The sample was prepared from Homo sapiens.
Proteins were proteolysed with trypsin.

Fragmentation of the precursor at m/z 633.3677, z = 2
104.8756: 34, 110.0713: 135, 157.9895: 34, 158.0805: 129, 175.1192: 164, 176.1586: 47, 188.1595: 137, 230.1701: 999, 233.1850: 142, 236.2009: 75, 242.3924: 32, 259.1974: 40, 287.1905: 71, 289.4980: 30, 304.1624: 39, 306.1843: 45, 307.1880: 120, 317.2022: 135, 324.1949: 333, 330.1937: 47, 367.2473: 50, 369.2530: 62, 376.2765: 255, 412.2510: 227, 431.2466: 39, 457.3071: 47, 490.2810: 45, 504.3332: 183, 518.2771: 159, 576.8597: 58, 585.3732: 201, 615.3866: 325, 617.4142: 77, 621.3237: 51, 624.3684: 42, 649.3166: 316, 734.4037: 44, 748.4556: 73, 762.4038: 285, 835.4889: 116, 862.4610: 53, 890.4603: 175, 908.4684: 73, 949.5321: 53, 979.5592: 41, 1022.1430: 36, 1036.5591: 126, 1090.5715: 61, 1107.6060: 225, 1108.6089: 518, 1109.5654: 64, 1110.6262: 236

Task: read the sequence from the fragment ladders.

The precursor m/z of 633.3677 at charge 2+ translates to a neutral mass of 1264.721 Da.

We read the y series from the C-terminus, starting from water plus a proton (19.018):
y1 376.2765: +357.2587 = K(+229.16)
y2 504.3332: +128.0567 = Q
y3 617.4142: +113.0810 = L/I
y4 748.4556: +131.0414 = M
y5 835.4889: +87.0333 = S
y6 949.5321: +114.0432 = N
Beyond the last y ion, up to the whole peptide (MH+): 316.20 = S with the terminal +229.16

We read the b series from the N-terminus, starting from a proton (1.007):
b1 317.2022: +316.1949 = S with the terminal +229.16
b2 431.2466: +114.0444 = N
b3 518.2771: +87.0305 = S
b4 649.3166: +131.0395 = M
b5 762.4038: +113.0872 = L/I
b6 890.4603: +128.0565 = Q
How far from the last b ion to MH+ minus water? 357.26 = K(+229.16)

It matches (+229.16)-SNSMLQK(+229.16), which is 1264.722 Da by calculation. The masses do not tell L from I, so that choice is not read from the ladders.

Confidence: 0.99
Fragment ions: 376.2765: y1 +K(+229.16) | 504.3332: y2 +Q | 617.4142: y3 +L | 748.4556: y4 +M | 835.4889: y5 +S | 949.5321: y6 +N | 317.2022: b1 +(+229.16)-S | 431.2466: b2 +N | 518.2771: b3 +S | 649.3166: b4 +M | 762.4038: b5 +L | 890.4603: b6 +Q | 490.2810: a3 | 621.3237: a4 | 734.4037: a5 | 862.4610: a6 | 624.3684: parent-H2O(2+) | 230.1701: intact tag